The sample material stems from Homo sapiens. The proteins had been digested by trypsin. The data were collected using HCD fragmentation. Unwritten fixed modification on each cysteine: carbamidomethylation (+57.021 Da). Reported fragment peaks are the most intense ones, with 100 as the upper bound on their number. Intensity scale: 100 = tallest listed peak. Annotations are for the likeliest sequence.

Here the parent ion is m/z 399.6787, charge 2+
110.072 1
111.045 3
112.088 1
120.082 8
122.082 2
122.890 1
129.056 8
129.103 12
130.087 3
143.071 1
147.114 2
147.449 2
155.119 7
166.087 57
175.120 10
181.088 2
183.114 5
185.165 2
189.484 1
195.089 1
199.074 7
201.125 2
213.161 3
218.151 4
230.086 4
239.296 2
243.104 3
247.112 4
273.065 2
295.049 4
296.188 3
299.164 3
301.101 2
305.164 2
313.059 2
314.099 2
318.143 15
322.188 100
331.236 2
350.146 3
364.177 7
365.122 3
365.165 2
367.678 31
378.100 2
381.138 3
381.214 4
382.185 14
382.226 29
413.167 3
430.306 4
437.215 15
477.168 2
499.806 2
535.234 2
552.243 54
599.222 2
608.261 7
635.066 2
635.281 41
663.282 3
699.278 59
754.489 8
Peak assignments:
ion	m/z
y1 +R	175.120
y2 +F	322.188
y3 +D	437.215
y4 +D	552.243
y5 +M[+15.9949]	699.278
y5++	350.146
b2 +VM[+15.9949]	247.112
b4 +DD	477.168
y2-NH3	305.164
y5-CH4SO	635.281
y5-CH4SO++	318.143
b2-CH4SO	183.114
b4-CH4SO	413.167
parent-CH4SO++	367.678
int M[+15.9949]DD	378.100
R-NH3 immonium	112.088
F immonium	120.082
What it could be:
  VM[+15.9949]DDFR (confident, 99%)
Formula: C33H51N9O12S
Monoisotopic mass: 797.3378 Da
Precursor error: +6.3 ppm
Explained intensity: 59%
Backbone bonds with an ion: 5 of 5
Measured neutral mass: 797.343 Da